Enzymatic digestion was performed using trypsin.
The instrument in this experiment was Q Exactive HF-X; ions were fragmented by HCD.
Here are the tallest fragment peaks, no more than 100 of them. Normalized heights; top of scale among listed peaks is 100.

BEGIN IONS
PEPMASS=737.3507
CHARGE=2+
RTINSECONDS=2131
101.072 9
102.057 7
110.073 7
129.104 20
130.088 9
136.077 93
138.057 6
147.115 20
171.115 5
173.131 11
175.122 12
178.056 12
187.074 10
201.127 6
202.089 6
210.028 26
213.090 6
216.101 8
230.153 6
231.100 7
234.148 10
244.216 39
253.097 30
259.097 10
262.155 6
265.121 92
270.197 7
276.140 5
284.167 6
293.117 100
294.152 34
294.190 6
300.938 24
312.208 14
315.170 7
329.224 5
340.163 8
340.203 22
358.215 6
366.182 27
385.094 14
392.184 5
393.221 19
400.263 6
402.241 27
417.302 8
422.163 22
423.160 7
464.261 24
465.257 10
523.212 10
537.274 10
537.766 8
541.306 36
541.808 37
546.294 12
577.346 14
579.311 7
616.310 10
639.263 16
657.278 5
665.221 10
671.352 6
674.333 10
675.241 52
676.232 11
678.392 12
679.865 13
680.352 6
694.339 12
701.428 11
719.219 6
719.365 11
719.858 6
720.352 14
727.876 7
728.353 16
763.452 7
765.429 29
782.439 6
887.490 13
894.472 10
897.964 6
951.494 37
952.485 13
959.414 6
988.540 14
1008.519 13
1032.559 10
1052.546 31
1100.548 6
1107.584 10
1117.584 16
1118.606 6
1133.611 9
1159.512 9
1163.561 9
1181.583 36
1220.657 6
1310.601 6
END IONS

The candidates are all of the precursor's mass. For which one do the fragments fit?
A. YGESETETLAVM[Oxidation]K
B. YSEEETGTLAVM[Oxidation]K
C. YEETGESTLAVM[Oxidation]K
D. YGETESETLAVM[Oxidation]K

Option C.

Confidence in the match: near certain, 99%
Peaks accounted for: 147.115 is y(1); 294.152 is y(2); 393.221 is y(3); 464.261 is y(4); 577.346 is y(5); 678.392 is y(6); 765.429 is y(7); 894.472 is y(8); 951.494 is y(9); 1052.546 is y(10); 1181.583 is y(11); 293.117 is b(2); 422.163 is b(3); 523.212 is b(4); 129.104 is y(1)-H2O; 130.088 is y(1)-NH3; 230.153 is y(2)-CH4SO; 276.140 is y(2)-H2O; 329.224 is y(3)-CH4SO; 400.263 is y(4)-CH4SO; 701.428 is y(7)-CH4SO; 887.490 is y(9)-CH4SO; 988.540 is y(10)-CH4SO; 1117.584 is y(11)-CH4SO; 265.121 is a(2); 728.353 is prec-H2O^2+; 102.057 is E immonium; 136.077 is Y immonium